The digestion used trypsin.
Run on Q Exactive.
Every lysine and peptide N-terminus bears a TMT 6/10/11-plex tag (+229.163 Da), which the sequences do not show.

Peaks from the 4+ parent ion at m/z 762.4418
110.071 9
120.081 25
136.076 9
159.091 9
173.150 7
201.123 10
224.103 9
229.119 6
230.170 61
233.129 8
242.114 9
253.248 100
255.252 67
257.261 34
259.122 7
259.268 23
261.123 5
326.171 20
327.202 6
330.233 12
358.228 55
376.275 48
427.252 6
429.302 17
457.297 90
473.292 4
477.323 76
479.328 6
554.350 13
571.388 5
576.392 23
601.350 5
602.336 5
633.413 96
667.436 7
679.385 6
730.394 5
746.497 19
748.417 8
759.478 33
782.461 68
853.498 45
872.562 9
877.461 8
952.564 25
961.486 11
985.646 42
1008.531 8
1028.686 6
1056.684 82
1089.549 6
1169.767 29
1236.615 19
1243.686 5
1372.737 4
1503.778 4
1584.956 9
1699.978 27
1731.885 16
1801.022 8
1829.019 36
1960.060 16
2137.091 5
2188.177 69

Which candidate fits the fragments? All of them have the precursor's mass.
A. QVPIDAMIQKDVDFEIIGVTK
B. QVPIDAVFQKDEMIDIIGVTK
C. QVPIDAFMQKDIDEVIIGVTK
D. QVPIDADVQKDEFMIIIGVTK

B, which is QVPIDAVFQKDEMIDIIGVTK.

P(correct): 99%
Fragment assignments: immonium F = 120.081 | internal VT = 201.123 | internal ID = 229.119 | tag ion = 230.170 | internal PID = 326.171 | a1 = 330.233 | b1 = 358.228 | y1 = 376.275 | a2 = 429.302 | b2 = 457.297 | internal KD = 473.292 | y2 = 477.323 | b3 = 554.350 | y3 = 576.392 | internal QKD = 601.350 | internal KDE = 602.336 | y4 = 633.413 | b4 = 667.436 | internal QKDE = 730.394 | y5 = 746.497 | internal FQKD = 748.417 | b5 = 782.461 | b6 = 853.498 | b7 = 952.564 | b10 = 1584.956 | b11 = 1699.978 | a12 = 1801.022 | b12 = 1829.019 | b13 = 1960.060 | b15 = 2188.177